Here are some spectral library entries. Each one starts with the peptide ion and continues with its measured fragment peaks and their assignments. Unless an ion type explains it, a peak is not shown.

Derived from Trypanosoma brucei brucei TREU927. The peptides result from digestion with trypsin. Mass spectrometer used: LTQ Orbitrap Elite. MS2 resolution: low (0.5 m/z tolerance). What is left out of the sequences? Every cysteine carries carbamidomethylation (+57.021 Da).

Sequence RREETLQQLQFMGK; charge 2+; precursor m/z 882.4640
(641.9 220) = b10²⁺ | (715.5 355) = b11²⁺ | (767.3 138) = b6-H2O | (809.8 1000) = b13²⁺ | (873.7 757) = p-H2O²⁺ | (1137.7 169) = b9-NH3
ID confidence: 0.99

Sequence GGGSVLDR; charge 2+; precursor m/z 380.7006
(158.1 42) = y1-NH3 | (175.2 24) = y1 | (259.2 99) = b4 | (290.1 103) = y2 | (340.2 131) = b5-H2O | (358.3 232) = b5 |
(371.9 1000) = p-H2O²⁺ | (403.3 474) = y3 | (404.3 91) = y3 13C | (471.4 53) = b6 | (502.4 139) = y4 | (503.4 55) = y4 13C |
(589.4 55) = y5 | (646.5 24) = y6
ID confidence: 0.99

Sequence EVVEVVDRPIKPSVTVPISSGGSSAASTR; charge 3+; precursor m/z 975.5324
(457.3 54) = b4 | (538.3 27) = b5-H2O | (556.3 56) = b5 | (589.4 63) = y13²⁺ | (655.6 24) = b6 | (736.5 36) = y8 |
(793.6 70) = y9 | (794.6 33) = y9 13C | (860.6 726) = y26-H2O³⁺ | (874.7 111) = b16²⁺ | (880.5 97) = y10 | (881.5 34) = y10 13C |
(909.6 26) = b8-NH3 | (926.6 148) = b8 | (927.7 45) = b8 13C | (967.5 102) = y11 | (1078.5 159) = y22²⁺ | (1118.8 28) = b10-H2O |
(1135.9 55) = y23²⁺ | (1136.8 187) = b10 | (1137.8 82) = b10 13C | (1177.7 1000) = y13 | (1178.7 464) = y13 13C | (1264.9 90) = b11 |
(1265.9 58) = b11 13C | (1276.9 33) = y14 | (1277.9 27) = y14 13C | (1377.7 63) = y15 | (1378.9 33) = y15 13C | (1420.9 40) = a13
ID confidence: 0.90

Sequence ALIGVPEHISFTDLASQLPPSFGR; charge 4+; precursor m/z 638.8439
(298.2 74) = b3 | (330.6 200) = y6²⁺ | (454.4 60) = b5 | (551.3 46) = b6 | (563.3 86) = y5 | (660.4 1000) = y6 |
(661.4 321) = y6 13C | (694.6 83) = y13²⁺ or y19-H2O³⁺ | (700.6 98) = y19³⁺ | (747.7 108) = b14²⁺ | (783.2 98) = b15²⁺ | (881.7 93) = b17-H2O²⁺ |
(890.7 320) = b17²⁺ | (947.3 200) = b18²⁺
ID confidence: 0.99

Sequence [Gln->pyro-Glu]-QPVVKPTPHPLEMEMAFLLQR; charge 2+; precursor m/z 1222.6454
(676.8 144) = y5 | (808.1 99) = y13²⁺ | (856.7 90) = y14²⁺ | (878.5 166) = y7 | (949.7 158) = b9-H2O | (967.7 344) = b9 |
(968.6 151) = b9 13C | (1007.7 111) = y8 | (1020.0 417) = y17²⁺ | (1069.5 240) = y18²⁺ | (1306.9 86) = b12 | (1381.0 77) = y11 |
(1477.9 1000) = y12 | (1478.9 767) = y12 13C | (1712.0 421) = y14 | (1893.2 77) = y16-NH3 | (1910.2 915) = y16 | (1911.1 803) = y16 13C
ID confidence: 0.99

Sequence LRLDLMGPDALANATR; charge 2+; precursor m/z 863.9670
(253.2 69) = b2-NH3 | (383.3 39) = b3 | (461.4 41) = y4 | (481.4 59) = b4-NH3 | (498.3 558) = b4 | (499.4 184) = b4 13C |
(532.4 62) = y5 | (716.4 1000) = y7 | (717.6 340) = y7 13C | (742.5 79) = b6 | (799.7 82) = b7 | (813.7 53) = y8-H2O |
(928.6 107) = y9 | (967.7 58) = y10-H2O | (985.6 247) = y10 | (986.6 122) = y10 13C | (1011.6 844) = b9 | (1012.6 354) = b9 13C |
(1082.7 67) = b10 | (1116.7 166) = y11 | (1117.6 74) = y11 13C | (1167.8 46) = a11 | (1195.9 72) = b11 | (1229.8 552) = y12 |
(1230.8 385) = y12 13C | (1344.8 48) = y13 | (1457.8 88) = y14
ID confidence: 0.99